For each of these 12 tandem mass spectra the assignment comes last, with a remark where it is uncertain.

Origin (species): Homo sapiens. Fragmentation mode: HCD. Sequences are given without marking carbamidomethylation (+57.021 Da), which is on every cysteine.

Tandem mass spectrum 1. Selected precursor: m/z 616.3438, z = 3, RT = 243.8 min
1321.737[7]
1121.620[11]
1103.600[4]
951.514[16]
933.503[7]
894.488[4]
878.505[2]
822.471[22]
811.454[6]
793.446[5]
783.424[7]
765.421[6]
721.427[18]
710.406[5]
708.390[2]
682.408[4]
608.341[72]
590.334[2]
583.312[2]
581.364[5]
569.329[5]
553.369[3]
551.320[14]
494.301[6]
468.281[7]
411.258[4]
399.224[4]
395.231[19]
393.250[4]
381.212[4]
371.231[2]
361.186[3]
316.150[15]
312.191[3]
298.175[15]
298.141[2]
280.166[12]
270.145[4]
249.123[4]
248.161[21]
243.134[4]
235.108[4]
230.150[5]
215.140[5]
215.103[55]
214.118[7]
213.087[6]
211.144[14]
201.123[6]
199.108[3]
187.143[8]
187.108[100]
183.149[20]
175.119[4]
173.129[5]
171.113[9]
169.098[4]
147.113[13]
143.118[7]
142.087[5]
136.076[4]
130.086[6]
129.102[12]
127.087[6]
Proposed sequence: DVTPLSLGIETLGGVFTK
Chance of being right: 99%
Modified residues: none
Mass error: +0.4 ppm
Matched intensity: 88%
Order taken from the database: D1-V2, P4-L5, S6-L7
Fragment matches: 147.113 [y1]; 248.161 [y2]; 395.231 [y3]; 494.301 [y4]; 551.320 [y5]; 608.341 [y6]; 721.427 [y7]; 822.471 [y8]; 951.514 [y9]; 1121.620 [y11]; 1321.737 [y13]; 215.103 [b2]; 316.150 [b3]; 783.424 [b8]; 129.102 [y1-H2O]; 130.086 [y1-NH3]; 230.150 [y2-H2O]; 590.334 [y6-H2O]; 933.503 [y9-H2O]; 1103.600 [y11-H2O]; 298.141 [b3-H2O]; 708.390 [b7-H2O]; 765.421 [b8-H2O]; 878.505 [b9-H2O]; 187.108 [a2]; 143.118 [int(LG-CO)]; 171.113 [int(LG)]; 173.129 [int(VT-CO)]; 183.149 [int(PL-CO)]; 187.143 [int(TL-CO)]; 199.108 [int(TP)]; 201.123 [int(VT)]; 211.144 [int(PL)]; 214.118 [int(GGV)]; 215.140 [int(TL)]; 243.134 [int(IE)]; 249.123 [int(FT)]; 280.166 [int(VTP-H2O)]; 298.175 [int(VTP)]; 312.191 [int(TPL)]; 361.186 [int(GGVF)]; 371.231 [int(LSLG)]; 399.224 [int(TPLS)]; 411.258 [int(VTPL)]; 468.281 [int(PLSLG)]; 581.364 [int(PLSLGI)]

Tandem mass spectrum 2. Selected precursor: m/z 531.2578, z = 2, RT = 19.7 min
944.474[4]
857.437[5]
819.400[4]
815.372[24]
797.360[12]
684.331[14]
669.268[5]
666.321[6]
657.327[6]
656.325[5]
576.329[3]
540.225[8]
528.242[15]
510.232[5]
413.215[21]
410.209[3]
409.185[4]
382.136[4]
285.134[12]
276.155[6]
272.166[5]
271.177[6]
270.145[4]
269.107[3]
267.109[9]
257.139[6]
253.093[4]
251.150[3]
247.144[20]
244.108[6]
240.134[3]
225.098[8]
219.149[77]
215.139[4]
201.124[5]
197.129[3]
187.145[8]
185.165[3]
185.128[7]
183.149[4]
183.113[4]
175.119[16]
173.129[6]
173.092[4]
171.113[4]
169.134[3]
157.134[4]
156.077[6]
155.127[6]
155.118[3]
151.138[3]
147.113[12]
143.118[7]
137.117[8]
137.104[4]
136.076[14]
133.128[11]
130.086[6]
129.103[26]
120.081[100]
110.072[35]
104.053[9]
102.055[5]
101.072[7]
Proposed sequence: FVMGVN[Deamidated]HEK
Chance of being right: 99%
Modified residues: deamidation on N6
Mass error: -0.1 ppm
Matched intensity: 65%
Order taken from the database: F1-V2, G4-V5
Fragment matches: 147.113 [y1]; 276.155 [y2]; 413.215 [y3]; 528.242 [y4]; 684.331 [y6]; 815.372 [y7]; 247.144 [b2]; 129.103 [y1-H2O]; 130.086 [y1-NH3]; 510.232 [y4-H2O]; 666.321 [y6-H2O]; 797.360 [y7-H2O]; 219.149 [a2]; 225.098 [int(N[Deamidated]H-CO)]; 253.093 [int(N[Deamidated]H)]; 267.109 [int(HE)]; 382.136 [int(N[Deamidated]HE)]; 409.185 [int(GVN[Deamidated]H)]; 102.055 [E immonium]; 104.053 [M immonium]; 110.072 [H immonium]; 120.081 [F immonium]

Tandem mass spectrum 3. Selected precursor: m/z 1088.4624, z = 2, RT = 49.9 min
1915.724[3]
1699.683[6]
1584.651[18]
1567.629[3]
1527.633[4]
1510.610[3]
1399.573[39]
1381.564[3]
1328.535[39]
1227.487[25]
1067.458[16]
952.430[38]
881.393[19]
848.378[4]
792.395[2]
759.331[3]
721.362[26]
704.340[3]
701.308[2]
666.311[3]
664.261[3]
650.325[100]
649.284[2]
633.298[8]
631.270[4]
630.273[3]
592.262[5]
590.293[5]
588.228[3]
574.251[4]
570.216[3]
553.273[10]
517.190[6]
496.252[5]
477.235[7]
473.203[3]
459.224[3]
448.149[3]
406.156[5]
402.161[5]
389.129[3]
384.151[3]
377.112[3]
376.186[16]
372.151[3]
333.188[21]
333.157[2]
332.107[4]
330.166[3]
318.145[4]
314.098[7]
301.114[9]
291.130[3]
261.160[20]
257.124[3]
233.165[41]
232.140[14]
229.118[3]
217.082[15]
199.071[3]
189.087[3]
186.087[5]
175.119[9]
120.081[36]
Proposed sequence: FLDTDGQATCDACAPGYTGR
Chance of being right: 99%
Modified residues: only the fixed ones
Mass error: +4.8 ppm
Matched intensity: 93%
Order taken from the database: F1-L2
Fragment matches: 175.119 [y1]; 232.140 [y2]; 333.188 [y3]; 496.252 [y4]; 553.273 [y5]; 650.325 [y6]; 721.362 [y7]; 881.393 [y8]; 952.430 [y9]; 1067.458 [y10]; 1227.487 [y11]; 1328.535 [y12]; 1399.573 [y13]; 1527.633 [y14]; 1584.651 [y15]; 1699.683 [y16]; 261.160 [b2]; 376.186 [b3]; 477.235 [b4]; 592.262 [b5]; 649.284 [b6]; 848.378 [b8]; 633.298 [y6-NH3]; 704.340 [y7-NH3]; 1381.564 [y13-H2O]; 1510.610 [y14-NH3]; 1567.629 [y15-NH3]; 459.224 [b4-H2O]; 574.251 [b5-H2O]; 631.270 [b6-H2O]; 759.331 [b7-H2O]; 233.165 [a2]; 186.087 [int(GQ)]; 189.087 [int(DT-CO)]; 199.071 [int(DT-H2O)]; 217.082 [int(DT)]; 229.118 [int(LD)]; 257.124 [int(GQA)]; 301.114 [int(DGQ)]; 314.098 [int(DTD-H2O)]; 318.145 [int(PGY)]; 330.166 [int(LDT)]; 332.107 [int(DTD)]; 372.151 [int(DGQA)]; 377.112 [int(TCD)]; 389.129 [int(DTDG)]; 402.161 [int(TDGQ)]; 448.149 [int(ATCD)]; 120.081 [F immonium]

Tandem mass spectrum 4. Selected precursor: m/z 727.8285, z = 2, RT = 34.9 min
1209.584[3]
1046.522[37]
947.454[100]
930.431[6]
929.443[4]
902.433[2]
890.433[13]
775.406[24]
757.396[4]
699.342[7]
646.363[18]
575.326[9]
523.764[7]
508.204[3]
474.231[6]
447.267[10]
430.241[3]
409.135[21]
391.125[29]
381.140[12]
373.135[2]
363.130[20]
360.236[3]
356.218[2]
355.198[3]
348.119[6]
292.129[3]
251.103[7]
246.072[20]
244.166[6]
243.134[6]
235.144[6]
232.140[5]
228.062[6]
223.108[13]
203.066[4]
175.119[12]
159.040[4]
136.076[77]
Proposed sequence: [Carbamyl]-DSYVGDEAQSKRG
Chance of being right: 99%
Modified residues: carbamylation on the N-terminus
Mass error: -0.6 ppm
Matched intensity: 85%
Order taken from the database: R12-G13
Fragment matches: 232.140 [y2]; 360.236 [y3]; 447.267 [y4]; 575.326 [y5]; 646.363 [y6]; 775.406 [y7]; 890.433 [y8]; 947.454 [y9]; 474.231 [y9++]; 1046.522 [y10]; 523.764 [y10++]; 1209.584 [y11]; 159.040 [b1]; 246.072 [b2]; 409.135 [b3]; 508.204 [b4]; 430.241 [y4-NH3]; 757.396 [y7-H2O]; 929.443 [y9-H2O]; 930.431 [y9-NH3]; 228.062 [b2-H2O]; 391.125 [b3-H2O]; 381.140 [a3]; 223.108 [int(SY-CO)]; 251.103 [int(SY)]; 373.135 [int(GDEA)]; 136.076 [Y immonium]

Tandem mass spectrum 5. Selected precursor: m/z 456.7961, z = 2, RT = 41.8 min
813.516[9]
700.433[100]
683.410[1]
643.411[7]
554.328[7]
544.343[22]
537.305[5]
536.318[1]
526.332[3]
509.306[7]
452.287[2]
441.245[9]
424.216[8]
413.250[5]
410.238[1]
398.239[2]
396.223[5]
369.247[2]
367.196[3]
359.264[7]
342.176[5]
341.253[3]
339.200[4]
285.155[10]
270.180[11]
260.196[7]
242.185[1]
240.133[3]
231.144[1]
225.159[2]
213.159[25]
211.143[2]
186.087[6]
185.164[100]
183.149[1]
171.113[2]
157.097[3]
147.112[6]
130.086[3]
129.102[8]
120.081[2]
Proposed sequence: VLGVGQVIK
Chance of being right: 99%
Modified residues: none
Mass error: -3.0 ppm
Matched intensity: 86%
Order taken from the database: G5-Q6
Fragment matches: 147.112 [y1]; 260.196 [y2]; 359.264 [y3]; 544.343 [y5]; 643.411 [y6]; 700.433 [y7]; 813.516 [y8]; 213.159 [b2]; 270.180 [b3]; 369.247 [b4]; 554.328 [b6]; 129.102 [y1-H2O]; 130.086 [y1-NH3]; 341.253 [y3-H2O]; 683.410 [y7-NH3]; 536.318 [b6-H2O]; 537.305 [b6-NH3]; 185.164 [a2]; 242.185 [a3]; 526.332 [a6]; 157.097 [int(GV)]; 171.113 [int(LG)]; 186.087 [int(GQ)]; 285.155 [int(VGQ)]; 342.176 [int(GVGQ)]; 398.239 [int(GQVI)]

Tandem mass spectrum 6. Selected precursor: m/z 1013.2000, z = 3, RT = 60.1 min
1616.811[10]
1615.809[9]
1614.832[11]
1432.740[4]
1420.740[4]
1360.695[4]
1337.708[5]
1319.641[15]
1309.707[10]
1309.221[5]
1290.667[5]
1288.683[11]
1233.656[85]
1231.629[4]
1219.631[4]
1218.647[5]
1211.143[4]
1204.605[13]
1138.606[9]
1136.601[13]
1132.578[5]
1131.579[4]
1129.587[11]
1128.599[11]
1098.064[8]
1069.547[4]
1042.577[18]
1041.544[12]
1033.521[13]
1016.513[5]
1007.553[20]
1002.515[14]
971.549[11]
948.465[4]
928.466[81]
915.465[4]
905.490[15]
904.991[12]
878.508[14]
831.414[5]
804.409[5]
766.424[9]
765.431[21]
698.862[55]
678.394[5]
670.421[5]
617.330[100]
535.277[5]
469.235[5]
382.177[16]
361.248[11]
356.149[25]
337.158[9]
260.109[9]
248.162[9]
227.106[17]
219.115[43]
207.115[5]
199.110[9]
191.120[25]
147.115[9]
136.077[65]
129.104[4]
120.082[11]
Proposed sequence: KPYIQVDIGGGQTKTFAPEEISAM[Oxidation]VLTK
Chance of being right: 90%
Modified residues: oxidation on M24
Mass error: -2.0 ppm
Matched intensity: 42%
Order taken from the database: K1-G11, Q12-A17, A23-V25
Fragment matches: 147.115 [y1]; 248.162 [y2]; 361.248 [y3]; 678.394 [y6]; 765.431 [y7]; 878.508 [y8]; 1007.553 [y9]; 1136.601 [y10]; 1233.656 [y11]; 617.330 [y11++]; 1128.599 [b11]; 129.104 [y1-H2O]; 356.149 [int(PEE)]; 469.235 [int(PEEI)]; 120.082 [F immonium]; 136.077 [Y immonium]

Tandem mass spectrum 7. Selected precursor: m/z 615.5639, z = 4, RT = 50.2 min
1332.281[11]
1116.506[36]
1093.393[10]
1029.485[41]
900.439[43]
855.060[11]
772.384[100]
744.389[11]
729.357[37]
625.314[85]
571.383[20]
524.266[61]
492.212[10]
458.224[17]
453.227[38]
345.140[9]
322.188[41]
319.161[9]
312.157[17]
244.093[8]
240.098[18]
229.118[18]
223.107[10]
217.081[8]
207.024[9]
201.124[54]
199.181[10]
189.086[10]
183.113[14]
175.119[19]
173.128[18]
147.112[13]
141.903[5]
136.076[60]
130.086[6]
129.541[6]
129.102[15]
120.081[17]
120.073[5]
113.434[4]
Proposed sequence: [Carbamyl]-NTAIQELFKRVSEQFTAMFR
Chance of being right: 90%
Modified residues: carbamylation on the N-terminus
Mass error: -6.6 ppm
Matched intensity: 55%
Order taken from the database: N1-V11
Fragment matches: 175.119 [y1]; 322.188 [y2]; 453.227 [y3]; 524.266 [y4]; 625.314 [y5]; 772.384 [y6]; 900.439 [y7]; 1029.485 [y8]; 1116.506 [y9]; 189.086 [int(SE-CO)]; 217.081 [int(SE)]; 345.140 [int(SEQ)]; 492.212 [int(SEQF)]; 120.081 [F immonium]

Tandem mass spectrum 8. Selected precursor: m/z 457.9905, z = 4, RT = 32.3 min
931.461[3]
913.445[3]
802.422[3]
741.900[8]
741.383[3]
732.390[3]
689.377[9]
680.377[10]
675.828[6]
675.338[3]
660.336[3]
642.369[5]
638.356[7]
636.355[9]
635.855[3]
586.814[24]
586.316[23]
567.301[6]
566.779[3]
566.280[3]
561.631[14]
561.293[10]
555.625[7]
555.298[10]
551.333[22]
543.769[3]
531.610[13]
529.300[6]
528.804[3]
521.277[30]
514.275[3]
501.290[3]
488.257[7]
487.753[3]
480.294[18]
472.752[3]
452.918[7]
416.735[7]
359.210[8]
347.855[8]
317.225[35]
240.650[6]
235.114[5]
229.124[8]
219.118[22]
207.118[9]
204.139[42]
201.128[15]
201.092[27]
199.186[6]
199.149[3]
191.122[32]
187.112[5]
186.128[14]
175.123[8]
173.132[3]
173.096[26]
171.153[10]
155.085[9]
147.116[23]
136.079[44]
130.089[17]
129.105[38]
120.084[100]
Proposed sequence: MVLTKM[Oxidation]KETAEAYLGK
Chance of being right: 35%
Alternative assignments: M[Oxidation]VLTKMKETAEAYLGK (20%)
Fragment matches for the first candidate: 555.298 [y10++]; 675.338 [b12++]; 561.631 [b15+++]

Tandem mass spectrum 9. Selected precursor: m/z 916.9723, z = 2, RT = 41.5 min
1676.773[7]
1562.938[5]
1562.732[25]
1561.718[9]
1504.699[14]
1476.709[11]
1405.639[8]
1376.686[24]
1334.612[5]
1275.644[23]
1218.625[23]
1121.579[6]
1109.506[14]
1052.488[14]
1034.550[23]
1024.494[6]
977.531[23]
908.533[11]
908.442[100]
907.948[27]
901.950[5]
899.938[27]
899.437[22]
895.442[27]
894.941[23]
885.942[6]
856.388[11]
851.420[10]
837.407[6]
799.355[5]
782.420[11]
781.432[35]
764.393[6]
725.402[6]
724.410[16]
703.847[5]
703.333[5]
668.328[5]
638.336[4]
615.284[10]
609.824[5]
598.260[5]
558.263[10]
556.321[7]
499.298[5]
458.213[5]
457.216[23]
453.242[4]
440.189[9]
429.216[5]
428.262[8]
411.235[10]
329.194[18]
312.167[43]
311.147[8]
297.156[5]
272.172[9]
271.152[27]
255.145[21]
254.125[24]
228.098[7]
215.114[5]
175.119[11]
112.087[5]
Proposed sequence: NRGETGPSGPVGPAGAVGPR
Chance of being right: 99%
Modified residues: none
Mass error: +0.6 ppm
Matched intensity: 36%
Order taken from the database: N1-R2, G3-E4, P7-G9, P10-V11, P13-A14
Fragment matches: 175.119 [y1]; 272.172 [y2]; 329.194 [y3]; 428.262 [y4]; 499.298 [y5]; 556.321 [y6]; 724.410 [y8]; 781.432 [y9]; 271.152 [b2]; 457.216 [b4]; 558.263 [b5]; 615.284 [b6]; 856.388 [b9]; 255.145 [y2-NH3]; 312.167 [y3-NH3]; 411.235 [y4-NH3]; 254.125 [b2-NH3]; 311.147 [b3-NH3]; 440.189 [b4-NH3]; 598.260 [b6-NH3]; 297.156 [int(PAGA)]; 453.242 [int(PAGAVG)]; 112.087 [R-NH3 immonium]

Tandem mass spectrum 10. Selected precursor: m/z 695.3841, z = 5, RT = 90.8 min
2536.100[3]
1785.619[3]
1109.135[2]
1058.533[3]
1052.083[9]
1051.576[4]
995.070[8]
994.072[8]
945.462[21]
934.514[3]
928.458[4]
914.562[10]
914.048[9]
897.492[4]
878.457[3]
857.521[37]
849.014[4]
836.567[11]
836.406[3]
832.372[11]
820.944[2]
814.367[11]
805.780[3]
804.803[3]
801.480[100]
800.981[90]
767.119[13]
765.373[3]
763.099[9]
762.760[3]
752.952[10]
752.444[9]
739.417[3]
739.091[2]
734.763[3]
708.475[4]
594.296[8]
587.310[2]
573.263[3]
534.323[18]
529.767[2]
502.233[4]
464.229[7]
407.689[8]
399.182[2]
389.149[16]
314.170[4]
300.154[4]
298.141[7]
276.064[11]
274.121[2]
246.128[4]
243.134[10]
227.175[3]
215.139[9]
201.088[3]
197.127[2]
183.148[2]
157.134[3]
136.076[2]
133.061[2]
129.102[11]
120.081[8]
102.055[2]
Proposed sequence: KDGNASGTTLLEALDCILPPTRPTDKPLRLPL
Chance of being right: 90%
Modified residues: only the fixed ones
Mass error: +2.4 ppm
Matched intensity: 80%
Order taken from the database: K1-S6, G7-T9, P20-D25, P27-L32
Fragment matches: 708.475 [y6]; 836.567 [y7]; 752.444 [y13++]; 800.981 [y14++]; 534.323 [y14+++]; 857.521 [y15++]; 914.048 [y16++]; 994.072 [y17++]; 1051.576 [y18++]; 739.091 [y19+++]; 762.760 [y20+++]; 805.780 [y21+++]; 573.263 [b6]; 832.372 [b9]; 945.462 [b10]; 1058.533 [b11]; 529.767 [b11++]; 594.296 [b12++]; 849.014 [y15-NH3++]; 814.367 [b9-H2O]; 407.689 [b9-H2O++]; 464.229 [b10-H2O++]; 928.458 [b18-NH3++]; 197.127 [int(TL-H2O)]; 201.088 [int(EA)]; 215.139 [int(TL)]; 227.175 [int(LL)]; 243.134 [int(LE)]; 246.128 [int(CI-CO)]; 274.121 [int(CI)]; 276.064 [int(DC)]; 300.154 [int(ALD)]; 314.170 [int(LEA)]; 389.149 [int(LDC)]; 502.233 [int(LDCI)]; 102.055 [E immonium]; 752.952 [y13++ 13C]; 801.480 [y14++ 13C]; 1052.083 [y18++ 13C]

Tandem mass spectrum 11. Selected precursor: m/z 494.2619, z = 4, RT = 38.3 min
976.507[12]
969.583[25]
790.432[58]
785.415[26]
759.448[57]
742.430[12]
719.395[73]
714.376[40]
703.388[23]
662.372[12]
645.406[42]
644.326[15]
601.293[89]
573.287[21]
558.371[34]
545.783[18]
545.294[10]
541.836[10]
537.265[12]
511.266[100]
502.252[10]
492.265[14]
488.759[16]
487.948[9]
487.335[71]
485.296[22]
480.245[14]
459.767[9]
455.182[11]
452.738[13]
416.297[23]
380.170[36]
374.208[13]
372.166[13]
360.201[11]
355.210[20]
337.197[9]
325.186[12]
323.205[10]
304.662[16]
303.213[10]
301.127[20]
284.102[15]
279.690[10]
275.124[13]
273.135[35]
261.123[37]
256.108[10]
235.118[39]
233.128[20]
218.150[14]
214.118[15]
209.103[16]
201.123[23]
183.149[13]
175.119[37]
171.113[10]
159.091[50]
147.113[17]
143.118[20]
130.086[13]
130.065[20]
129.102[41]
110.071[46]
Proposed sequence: KQQTDIAVNWAGGLHHAK
Chance of being right: 99%
Modified residues: none
Mass error: -2.4 ppm
Matched intensity: 40%
Order taken from the database: K1-D5, G13-L14
Fragment matches: 147.113 [y1]; 218.150 [y2]; 355.210 [y3]; 492.265 [y4]; 662.372 [y6]; 719.395 [y7]; 360.201 [y7++]; 790.432 [y8]; 976.507 [y9]; 488.759 [y9++]; 545.783 [y10++]; 601.293 [b5]; 714.376 [b6]; 785.415 [b7]; 129.102 [y1-H2O]; 130.086 [y1-NH3]; 201.123 [y2-NH3]; 337.197 [y3-H2O]; 480.245 [y9-NH3++]; 537.265 [y10-NH3++]; 372.166 [int(NWA)]; 110.071 [H immonium]; 159.091 [W immonium]

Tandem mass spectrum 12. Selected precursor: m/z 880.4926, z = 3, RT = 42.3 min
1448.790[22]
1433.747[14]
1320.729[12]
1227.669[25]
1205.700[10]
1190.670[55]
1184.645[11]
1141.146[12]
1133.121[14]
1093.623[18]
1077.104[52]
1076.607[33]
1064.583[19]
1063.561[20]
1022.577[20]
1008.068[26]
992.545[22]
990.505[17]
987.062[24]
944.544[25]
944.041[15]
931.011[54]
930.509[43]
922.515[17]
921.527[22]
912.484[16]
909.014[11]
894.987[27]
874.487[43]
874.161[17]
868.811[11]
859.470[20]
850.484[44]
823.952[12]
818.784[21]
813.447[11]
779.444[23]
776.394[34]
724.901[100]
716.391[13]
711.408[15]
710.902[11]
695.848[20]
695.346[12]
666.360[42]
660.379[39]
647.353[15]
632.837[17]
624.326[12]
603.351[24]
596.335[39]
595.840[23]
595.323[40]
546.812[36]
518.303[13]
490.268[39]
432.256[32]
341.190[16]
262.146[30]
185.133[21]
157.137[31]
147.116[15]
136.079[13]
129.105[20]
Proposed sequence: [Acetyl]-TIAGLNVLRIINEPTAAAIAYGLDK
Chance of being right: 90%
Modified residues: acetylation on the N-terminus
Mass error: -5.1 ppm
Matched intensity: 29%
Order taken from the database: T1-V7, L8-I11, N12-E13, P14-T15
Fragment matches: 147.116 [y1]; 262.146 [y2]; 432.256 [y4]; 595.323 [y5]; 666.360 [y6]; 779.444 [y7]; 850.484 [y8]; 921.527 [y9]; 992.545 [y10]; 1190.670 [y12]; 595.840 [y12++]; 1433.747 [y14]; 711.408 [b7]; 1133.121 [b22++]; 922.515 [b18-NH3++]; 874.487 [precursor-H2O+++]; 136.079 [Y immonium]